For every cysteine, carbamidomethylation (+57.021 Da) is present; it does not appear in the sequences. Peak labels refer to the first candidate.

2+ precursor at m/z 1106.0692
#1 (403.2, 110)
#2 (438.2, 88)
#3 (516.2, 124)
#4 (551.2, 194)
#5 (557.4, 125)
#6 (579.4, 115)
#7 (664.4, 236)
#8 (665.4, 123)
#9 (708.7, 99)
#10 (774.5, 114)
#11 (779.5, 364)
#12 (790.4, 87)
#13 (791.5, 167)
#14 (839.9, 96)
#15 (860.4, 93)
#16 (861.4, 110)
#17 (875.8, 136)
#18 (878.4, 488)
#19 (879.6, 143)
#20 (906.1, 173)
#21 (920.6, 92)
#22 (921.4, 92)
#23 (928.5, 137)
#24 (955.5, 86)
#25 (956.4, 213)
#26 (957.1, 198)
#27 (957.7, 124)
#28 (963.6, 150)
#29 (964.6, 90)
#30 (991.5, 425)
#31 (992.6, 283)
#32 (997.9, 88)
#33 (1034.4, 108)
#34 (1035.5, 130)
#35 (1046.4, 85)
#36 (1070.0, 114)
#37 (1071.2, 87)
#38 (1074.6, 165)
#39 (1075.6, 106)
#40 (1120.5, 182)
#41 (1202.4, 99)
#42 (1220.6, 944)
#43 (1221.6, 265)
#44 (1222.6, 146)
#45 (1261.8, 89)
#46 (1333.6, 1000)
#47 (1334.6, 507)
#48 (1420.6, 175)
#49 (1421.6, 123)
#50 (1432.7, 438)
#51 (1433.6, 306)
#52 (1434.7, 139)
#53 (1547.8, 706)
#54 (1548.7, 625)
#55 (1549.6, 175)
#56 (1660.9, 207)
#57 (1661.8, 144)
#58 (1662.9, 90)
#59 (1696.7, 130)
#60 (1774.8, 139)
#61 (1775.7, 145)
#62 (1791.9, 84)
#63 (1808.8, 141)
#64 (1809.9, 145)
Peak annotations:
551.2	b5
664.4	b6
665.4	b6 isotope
774.5	y12++
779.5	y6
860.4	y7-H2O
861.4	y7-NH3
878.4	y7
879.6	y7 isotope
1333.6	b11
1334.6	b11 isotope
1432.7	b12
1433.6	b12 isotope
1547.8	y12
1548.7	y12 isotope
1660.9	y13
1661.8	y13 isotope
Interpretation: KLHGDLMYLYVVTMEDKR, probability 90%
Formula: C99H159N25O28S2; Theoretical neutral mass: 2210.1228 Da; Bonds covered: 4 of 17; Organism: Drosophila melanogaster; Measured neutral mass: 2210.124 Da; Residues whose order the peaks leave open: K1-D5, M7-V11, T13-R18

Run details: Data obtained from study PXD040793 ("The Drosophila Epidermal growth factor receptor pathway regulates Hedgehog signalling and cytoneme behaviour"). Source species: Drosophila melanogaster. Experimental condition: material: whole larvae; genotype: act-Gal4, Gal80ts > UAS-RFP; treatment: RFP-Trap pull-down of RFP alone (control); time: 18 h transgene expression; extract: RFP-Trap immunoprecipitate. Digestion: trypsin. Recorded with CID fragmentation (instrument: LTQ Orbitrap Velos). The fragment scans are low resolution (about ±0.5 m/z).